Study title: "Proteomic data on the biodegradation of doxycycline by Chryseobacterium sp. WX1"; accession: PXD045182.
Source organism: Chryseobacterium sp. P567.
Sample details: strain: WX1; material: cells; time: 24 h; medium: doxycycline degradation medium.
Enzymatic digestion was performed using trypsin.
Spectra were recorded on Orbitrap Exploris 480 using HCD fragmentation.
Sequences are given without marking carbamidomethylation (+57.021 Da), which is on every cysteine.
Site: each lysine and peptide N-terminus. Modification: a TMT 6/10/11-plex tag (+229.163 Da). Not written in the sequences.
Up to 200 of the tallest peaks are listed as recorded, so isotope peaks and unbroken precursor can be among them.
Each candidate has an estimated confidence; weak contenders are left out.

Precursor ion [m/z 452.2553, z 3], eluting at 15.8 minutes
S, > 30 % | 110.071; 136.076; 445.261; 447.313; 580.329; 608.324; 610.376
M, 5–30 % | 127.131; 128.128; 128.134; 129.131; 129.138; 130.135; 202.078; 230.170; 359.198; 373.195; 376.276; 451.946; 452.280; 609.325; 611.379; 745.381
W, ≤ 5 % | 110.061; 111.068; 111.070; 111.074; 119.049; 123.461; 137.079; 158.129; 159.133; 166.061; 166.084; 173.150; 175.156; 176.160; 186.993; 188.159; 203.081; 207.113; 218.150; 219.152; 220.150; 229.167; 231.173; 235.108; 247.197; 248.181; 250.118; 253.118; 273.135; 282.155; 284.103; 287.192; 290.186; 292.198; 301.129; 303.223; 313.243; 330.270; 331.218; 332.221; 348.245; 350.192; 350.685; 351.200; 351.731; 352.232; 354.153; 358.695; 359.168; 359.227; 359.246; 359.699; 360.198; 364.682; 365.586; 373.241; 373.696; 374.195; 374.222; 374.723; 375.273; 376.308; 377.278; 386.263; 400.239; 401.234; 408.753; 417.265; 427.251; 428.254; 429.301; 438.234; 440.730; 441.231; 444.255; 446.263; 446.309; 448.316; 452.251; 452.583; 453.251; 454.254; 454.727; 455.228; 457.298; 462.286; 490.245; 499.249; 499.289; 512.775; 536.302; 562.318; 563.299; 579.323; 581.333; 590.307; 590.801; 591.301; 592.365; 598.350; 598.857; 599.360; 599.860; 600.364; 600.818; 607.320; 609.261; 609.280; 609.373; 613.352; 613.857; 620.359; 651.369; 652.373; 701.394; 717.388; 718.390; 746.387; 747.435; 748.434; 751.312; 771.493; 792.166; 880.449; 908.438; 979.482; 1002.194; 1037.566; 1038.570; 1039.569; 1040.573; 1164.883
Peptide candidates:
* TNYHYAK	0.99
Mods: only the fixed ones
Calculated monoisotopic mass: 1353.7447 Da
Cleavages seen: 6 of 6
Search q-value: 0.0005
Residues the ladder does not order: none
Assignments: H immonium 110.071 | b3 608.324 | y2 447.313 | y3 610.376 | b2 445.261 | a3 580.329 | Y immonium 136.076 | tag reporter 129.131 | tag reporter 129.138 | tag reporter 130.135 | y1 376.276 | tag reporter 127.131 | tag reporter 128.134 | tag reporter 128.128 | cleaved tag 230.170 | b4^2 373.195 | b3 13C 609.325 | b4 745.381 | y3 13C 611.379 | y2 13C 448.316 | a3 13C 581.333 | y4^2 374.222 | a4 717.388 | b1 331.218 | b2 13C 446.263 | y4 747.435 | YH-CO internal 273.135 | YH internal 301.129 | H immonium 13C 111.074 | a2 417.265 | b4^2 13C 373.696 | b5^2 454.727 | b2-H2O 427.251 | b4 13C 746.387 | YA-CO internal 207.113 | y1 13C 377.278 | Y immonium 13C 137.079 | b6^2 490.245 | a4 13C 718.390 | y3-H2O 592.365 | cleaved tag 13C 231.173 | a1 303.223 | y4^2 13C 374.723 | b3-NH3 591.301 | y4 13C 748.434 | a5 880.449 | y1-NH3 359.246 | y2-H2O 429.301 | b5^2 13C 455.228 | b1 13C 332.221 | YA internal 235.108 | b5 908.438 | b6 979.482 | b4^2 13C2 374.195 | b2-H2O 13C 428.254 | y6^2 512.775 | b4-NH3^2 364.682